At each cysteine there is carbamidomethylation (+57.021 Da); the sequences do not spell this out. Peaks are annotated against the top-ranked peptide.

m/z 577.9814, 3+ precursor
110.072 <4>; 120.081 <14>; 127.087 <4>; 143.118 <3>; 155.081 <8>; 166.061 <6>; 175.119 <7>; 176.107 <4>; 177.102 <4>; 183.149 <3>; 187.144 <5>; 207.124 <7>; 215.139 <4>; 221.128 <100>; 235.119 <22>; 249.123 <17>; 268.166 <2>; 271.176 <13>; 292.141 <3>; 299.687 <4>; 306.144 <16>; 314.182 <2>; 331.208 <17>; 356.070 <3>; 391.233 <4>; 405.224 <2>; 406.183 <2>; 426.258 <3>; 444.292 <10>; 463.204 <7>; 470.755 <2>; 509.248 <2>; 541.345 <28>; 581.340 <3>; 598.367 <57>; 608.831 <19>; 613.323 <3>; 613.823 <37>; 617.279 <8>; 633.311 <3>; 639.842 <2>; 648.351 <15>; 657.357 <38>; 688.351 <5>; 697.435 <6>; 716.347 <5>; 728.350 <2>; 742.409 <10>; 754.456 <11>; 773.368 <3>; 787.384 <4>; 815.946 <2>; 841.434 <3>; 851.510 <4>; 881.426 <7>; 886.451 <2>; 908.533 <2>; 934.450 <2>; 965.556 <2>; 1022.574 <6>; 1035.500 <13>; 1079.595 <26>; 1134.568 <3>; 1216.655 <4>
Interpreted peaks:
imm(H)	110.072
imm(F)	120.081
int(GP-CO)	127.087
int(GP)	155.081
y1	175.119
int(PH-CO)	207.124
a2	221.128
int(PH)	235.119
b2	249.123
int(GIP)	268.166
y5²⁺	271.176
int(PHG)	292.141
y6²⁺	299.687
b3	306.144
y3-NH3	314.182
y3	331.208
int(GIPH)	405.224
int(PHGGG)	406.183
y9²⁺	426.258
y4	444.292
int(PHGGGG)	463.204
b12-H2O²⁺	509.248
y5	541.345
y6-NH3	581.340
y6	598.367
y14²⁺	608.831
y15²⁺	657.357
y7	697.435
y17²⁺	742.409
y8	754.456
y18²⁺	815.946
y9	851.510
b10	881.426
y10	908.533
y11	965.556
y12	1022.574
b12	1035.500
y13	1079.595
b13	1134.568
y14	1216.655
ID: TFGIPHGGGGPGVGPIGVR [0.99]
Modified residues: none
Theoretical neutral mass: 1730.9216 Da
Precursor neutral mass: 1730.922 Da
Order not fixed by the main ion series: G17-V18

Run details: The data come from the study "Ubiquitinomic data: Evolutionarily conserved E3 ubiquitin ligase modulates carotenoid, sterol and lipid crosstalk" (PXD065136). Species: Phaffia rhodozyma. Recorded for this sample: strain: CBS 6938; genotype: wild type; material: cells; time: 12 h culture; extract: K-ε-GG ubiquitin remnant peptide enrichment. The peptides come from proteins digested with trypsin. MS2 spectra: HCD, acquired on Q Exactive HF-X.